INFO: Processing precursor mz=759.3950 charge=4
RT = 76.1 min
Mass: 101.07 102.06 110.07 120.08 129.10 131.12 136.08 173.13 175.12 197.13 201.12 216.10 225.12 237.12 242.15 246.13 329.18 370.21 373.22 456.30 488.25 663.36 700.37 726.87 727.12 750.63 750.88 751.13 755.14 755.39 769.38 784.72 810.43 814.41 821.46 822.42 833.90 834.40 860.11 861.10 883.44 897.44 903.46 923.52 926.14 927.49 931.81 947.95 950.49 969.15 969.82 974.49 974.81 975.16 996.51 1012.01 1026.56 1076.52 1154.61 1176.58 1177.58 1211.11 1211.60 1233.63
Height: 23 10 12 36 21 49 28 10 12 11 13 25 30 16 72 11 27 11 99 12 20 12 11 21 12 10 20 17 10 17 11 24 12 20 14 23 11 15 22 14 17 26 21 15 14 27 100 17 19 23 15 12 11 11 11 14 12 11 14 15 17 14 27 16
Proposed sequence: LQSQLLSLEKEVEEYKNFRPDDPTR
P(correct): 0.99
Modifications: none
Molecular formula: C133H212N36O45
Monoisotopic mass: 3033.5407 Da
Error: +3.3 ppm
Bonds covered: 15 of 24
Protein: Dynamin-2 (DNM2, P50570)
Organism: Homo sapiens
Ion assignments: y1 175.12 | y3 373.22 | y4 488.25 | y12 2+ 769.38 | y13 2+ 833.90 | y14 2+ 883.44 | y15 2+ 947.95 | y16 2+ 1012.01 | y17 2+ 1076.52 | y19 2+ 1176.58 | y19 3+ 784.72 | y20 3+ 822.42 | y21 3+ 860.11 | y23 3+ 931.81 | y24 3+ 974.49 | b2 242.15 | b3 329.18 | b2-NH3 225.12 | b16-H2O 2+ 950.49 | precursor-NH3 4+ 755.14 | int(LS-CO) 173.13 | int(LS) 201.12 | int(QS) 216.10 | imm Q 101.07 | imm E 102.06 | imm F 120.08 | imm Y 136.08 | precursor-NH3 4+ isotope 755.39 | y13 2+ isotope 834.40

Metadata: The specimen is from Homo sapiens. Sample details: extract: whole proteome; method: triplex SILAC (light/medium/heavy), basic reversed-phase fractionation, Q Exactive; silac mix: light DMSO, medium lenalidomide 1 uM, heavy lenalidomide 10 uM; fraction: 11. Proteolytic enzyme: trypsin. Fragmentation by HCD.